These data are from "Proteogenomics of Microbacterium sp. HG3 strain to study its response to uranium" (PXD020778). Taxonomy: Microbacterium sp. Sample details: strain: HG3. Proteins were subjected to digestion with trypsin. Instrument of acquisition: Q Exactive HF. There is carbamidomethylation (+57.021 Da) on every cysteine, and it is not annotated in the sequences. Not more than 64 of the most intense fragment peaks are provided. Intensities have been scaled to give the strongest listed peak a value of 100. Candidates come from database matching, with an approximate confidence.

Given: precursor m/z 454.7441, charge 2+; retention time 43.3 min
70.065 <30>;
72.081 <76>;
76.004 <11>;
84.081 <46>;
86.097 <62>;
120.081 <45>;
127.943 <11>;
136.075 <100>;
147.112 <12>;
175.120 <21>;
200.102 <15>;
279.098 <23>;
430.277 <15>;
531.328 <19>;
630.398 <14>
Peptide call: YDVTALAR (very strong, 99%)
Mods: none; Calculated monoisotopic mass: 907.4763 Da; Explained intensity: 66%
Fragment annotation:
| m/z | ion |
|---|---|
| 136.075 | Imm-Y |
| 72.081 | Imm-V |
| 86.097 | Imm-L/I |
| 279.098 | b2 |
| 175.120 | y1 |
| 531.328 | y5 |
| 430.277 | y4 |
| 630.398 | y6 |